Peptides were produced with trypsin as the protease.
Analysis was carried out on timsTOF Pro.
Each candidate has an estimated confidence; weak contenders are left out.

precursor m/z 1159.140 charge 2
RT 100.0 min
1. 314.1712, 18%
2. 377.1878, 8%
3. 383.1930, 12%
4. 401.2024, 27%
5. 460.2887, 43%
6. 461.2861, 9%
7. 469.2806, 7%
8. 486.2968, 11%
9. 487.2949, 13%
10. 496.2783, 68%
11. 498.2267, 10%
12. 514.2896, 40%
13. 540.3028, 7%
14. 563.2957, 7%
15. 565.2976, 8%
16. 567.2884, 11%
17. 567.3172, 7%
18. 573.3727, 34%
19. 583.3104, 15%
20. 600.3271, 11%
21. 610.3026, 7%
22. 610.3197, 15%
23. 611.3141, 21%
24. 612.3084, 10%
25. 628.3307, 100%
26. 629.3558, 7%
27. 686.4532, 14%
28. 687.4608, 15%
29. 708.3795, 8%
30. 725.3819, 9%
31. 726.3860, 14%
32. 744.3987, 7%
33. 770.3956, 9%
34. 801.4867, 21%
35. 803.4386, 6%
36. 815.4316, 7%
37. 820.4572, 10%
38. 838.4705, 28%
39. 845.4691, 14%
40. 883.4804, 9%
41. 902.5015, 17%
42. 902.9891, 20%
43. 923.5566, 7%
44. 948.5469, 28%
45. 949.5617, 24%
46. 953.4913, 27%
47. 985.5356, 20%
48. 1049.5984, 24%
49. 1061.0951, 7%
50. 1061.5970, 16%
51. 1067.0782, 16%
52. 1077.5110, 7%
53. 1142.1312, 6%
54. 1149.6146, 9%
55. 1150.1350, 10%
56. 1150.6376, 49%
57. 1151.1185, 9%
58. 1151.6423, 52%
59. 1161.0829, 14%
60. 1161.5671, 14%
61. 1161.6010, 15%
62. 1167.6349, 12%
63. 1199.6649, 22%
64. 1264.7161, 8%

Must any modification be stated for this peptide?
No modifications to list.

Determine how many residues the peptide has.
Its length is 21 residues.

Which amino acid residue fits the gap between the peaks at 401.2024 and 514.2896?
The distance between the peaks is 113.0872, which fits the residue mass of leucine or isoleucine (L/I), 113.0841.

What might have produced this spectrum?
* ALESLNPLDTLTTFDILTAIR, probability 99%

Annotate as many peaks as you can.
628.33 -> b6; 496.28 -> b5-H2O; 1151.64 -> y10 13C; 1150.64 -> y10; 460.29 -> y4; 514.29 -> b5; 573.37 -> y5; 948.55 -> y8; 838.47 -> b8; 401.20 -> b4; 953.49 -> b9; 1049.60 -> y9; 801.49 -> y7; 611.31 -> b6-NH3; 314.17 -> b3; 902.50 -> y16++; 1067.08 -> y19++; 610.32 -> b6-H2O; 845.47 -> y15++; 686.45 -> y6; 1167.63 -> b11; 383.19 -> b4-H2O; 820.46 -> b8-H2O; 1150.14 -> parent-H2O++; 725.38 -> b7; 1149.61 -> b11-H2O; 540.30 -> internal PLDTL; 567.32 -> y10-NH3++

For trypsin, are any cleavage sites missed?
No missed sites.

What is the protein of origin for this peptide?
dynamin GTPase (OXD698_LOCUS852, A0A818GPL9, Adineta steineri), residues 379 to 399 (other genes whose proteins hold it: 7).

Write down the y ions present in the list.
y4, y5, y6, y7, y8, y9, y10, y15, y16 and y19.